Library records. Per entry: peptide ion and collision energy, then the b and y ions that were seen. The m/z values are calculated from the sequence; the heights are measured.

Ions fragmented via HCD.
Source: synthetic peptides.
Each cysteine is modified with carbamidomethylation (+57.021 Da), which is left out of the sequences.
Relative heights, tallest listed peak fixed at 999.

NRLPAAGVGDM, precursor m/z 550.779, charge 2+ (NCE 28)
150.058	999	y1
265.085	509	y2
271.151	160	b2
312.185	10	b6^2
322.107	390	y3
340.696	260	b7^2
384.235	360	b3
390.230	300	b8^2
418.741	120	b9^2
421.175	120	y4
476.254	140	b10^2
478.197	160	y5
481.288	30	b4
549.234	160	y6
552.325	380	b5
620.271	20	y7
623.362	569	b6
680.384	919	b7
717.324	190	y8
779.452	979	b8
830.408	60	y9
836.474	410	b9
951.501	490	b10

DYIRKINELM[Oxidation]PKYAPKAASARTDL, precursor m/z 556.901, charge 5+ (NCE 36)
132.102	110	y1
279.098	130	b2
331.677	40	y6^2
367.196	20	y7^2
392.182	20	b3
395.235	90	b6^2
452.256	30	b7^2
466.762	40	y9^2
496.944	30	y14^3
504.278	90	y4
515.288	230	y10^2
516.777	100	b8^2
548.283	70	b4
550.807	100	y11^2
560.964	60	b13^3
573.319	110	b9^2
575.315	340	y5
584.643	160	b14^3
616.994	40	b15^3
632.338	140	y12^2
646.837	70	b10^2
659.692	60	b16^3
662.347	999	y6
676.378	230	b5
696.386	50	y13^2
733.384	759	y7
744.912	140	y14^2
759.411	60	b12^2
789.462	30	b6
804.421	569	y8
818.430	30	y15^2
845.456	40	b22^3
876.461	90	b14^2
932.516	70	y9
1029.569	70	y10
1100.606	20	y11
1292.667	30	b10

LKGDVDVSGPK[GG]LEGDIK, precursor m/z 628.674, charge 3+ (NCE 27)
147.113	200	y1
242.186	330	b2
260.197	799	y2
432.245	200	y4
507.285	689	y8^2
513.303	130	b5
535.796	699	y9^2
561.288	250	y5
579.312	559	y10^2
605.825	70	b11^2
628.846	519	y11^2
674.372	430	y6
686.359	180	y12^2
726.888	120	b13^2
727.398	310	b7
735.894	100	y13^2
793.407	120	y14^2
812.912	440	b15^2
814.430	260	b8
821.918	999	y15^2
871.452	220	b9
885.965	160	y16^2
916.510	90	y7
1013.563	270	y8
1070.584	300	y9
1157.616	400	y10